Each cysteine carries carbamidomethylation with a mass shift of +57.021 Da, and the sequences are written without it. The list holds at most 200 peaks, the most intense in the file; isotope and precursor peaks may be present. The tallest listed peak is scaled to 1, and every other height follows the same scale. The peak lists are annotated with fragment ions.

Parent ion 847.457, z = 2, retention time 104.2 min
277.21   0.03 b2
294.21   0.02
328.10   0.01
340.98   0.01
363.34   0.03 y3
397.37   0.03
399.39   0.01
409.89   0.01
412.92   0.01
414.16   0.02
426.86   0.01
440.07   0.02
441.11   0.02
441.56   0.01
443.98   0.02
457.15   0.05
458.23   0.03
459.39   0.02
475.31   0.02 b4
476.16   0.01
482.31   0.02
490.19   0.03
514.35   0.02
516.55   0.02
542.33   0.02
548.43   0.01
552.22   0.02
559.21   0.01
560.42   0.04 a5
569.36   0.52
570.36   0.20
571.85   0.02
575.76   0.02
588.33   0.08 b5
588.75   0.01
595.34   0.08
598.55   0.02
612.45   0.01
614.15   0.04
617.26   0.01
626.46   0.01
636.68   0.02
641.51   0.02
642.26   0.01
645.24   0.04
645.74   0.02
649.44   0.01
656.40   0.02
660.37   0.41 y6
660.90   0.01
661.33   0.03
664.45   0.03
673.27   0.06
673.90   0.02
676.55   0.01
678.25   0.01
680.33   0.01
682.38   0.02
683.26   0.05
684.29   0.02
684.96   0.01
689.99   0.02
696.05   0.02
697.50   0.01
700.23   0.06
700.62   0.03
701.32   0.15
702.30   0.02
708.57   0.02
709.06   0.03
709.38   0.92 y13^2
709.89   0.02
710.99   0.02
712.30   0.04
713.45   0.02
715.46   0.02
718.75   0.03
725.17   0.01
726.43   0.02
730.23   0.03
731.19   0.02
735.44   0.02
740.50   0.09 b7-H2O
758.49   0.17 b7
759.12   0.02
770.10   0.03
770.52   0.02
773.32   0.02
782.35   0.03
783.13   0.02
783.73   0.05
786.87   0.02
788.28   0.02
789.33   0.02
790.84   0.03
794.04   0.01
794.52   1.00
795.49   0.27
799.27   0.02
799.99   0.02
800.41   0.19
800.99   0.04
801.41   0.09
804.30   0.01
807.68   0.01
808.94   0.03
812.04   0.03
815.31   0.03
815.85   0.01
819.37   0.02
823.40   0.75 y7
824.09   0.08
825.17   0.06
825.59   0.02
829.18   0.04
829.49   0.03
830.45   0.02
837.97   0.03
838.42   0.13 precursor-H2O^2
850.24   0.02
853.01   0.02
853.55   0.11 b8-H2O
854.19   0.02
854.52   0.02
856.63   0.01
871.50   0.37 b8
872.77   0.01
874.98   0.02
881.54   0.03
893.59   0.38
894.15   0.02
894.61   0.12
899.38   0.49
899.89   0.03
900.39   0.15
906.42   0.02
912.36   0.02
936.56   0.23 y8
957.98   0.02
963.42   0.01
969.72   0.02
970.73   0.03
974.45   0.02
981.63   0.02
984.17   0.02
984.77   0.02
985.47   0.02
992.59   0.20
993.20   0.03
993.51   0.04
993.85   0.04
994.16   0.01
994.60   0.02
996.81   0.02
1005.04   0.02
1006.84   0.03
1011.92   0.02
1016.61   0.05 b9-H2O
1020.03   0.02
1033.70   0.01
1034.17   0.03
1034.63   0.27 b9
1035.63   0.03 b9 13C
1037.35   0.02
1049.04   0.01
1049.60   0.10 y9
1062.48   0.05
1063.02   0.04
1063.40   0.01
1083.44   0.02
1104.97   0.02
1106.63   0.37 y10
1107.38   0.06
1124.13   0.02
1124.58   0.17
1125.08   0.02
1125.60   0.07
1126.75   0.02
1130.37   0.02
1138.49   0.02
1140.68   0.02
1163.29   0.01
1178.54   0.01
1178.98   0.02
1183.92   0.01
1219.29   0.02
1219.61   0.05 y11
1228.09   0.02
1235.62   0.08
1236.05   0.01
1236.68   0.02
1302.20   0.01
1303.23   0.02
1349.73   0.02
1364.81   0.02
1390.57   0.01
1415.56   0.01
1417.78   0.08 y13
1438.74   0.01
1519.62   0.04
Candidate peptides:
- LYPTIGLLYPEATSR (confidence 99%)
Mods: none
Chemical formula: C79H124N18O23
Monoisotopic mass: 1692.9087 Da
Intensity explained: 36%
Backbone bonds with an ion: 8 of 14
Protein's organism: Prymnesium parvum
Measured neutral mass: 1692.899 Da

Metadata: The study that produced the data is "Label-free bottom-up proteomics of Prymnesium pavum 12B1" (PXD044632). Derived from Prymnesium parvum. Sample details: strain: 12B1; material: lyophilized cell pellet; extract: tryptic peptides (urea/SDS lysate). Enzyme used for proteolysis: trypsin. Data were collected with CID fragmentation on Orbitrap Fusion. Fragment m/z values are accurate only to about 0.5.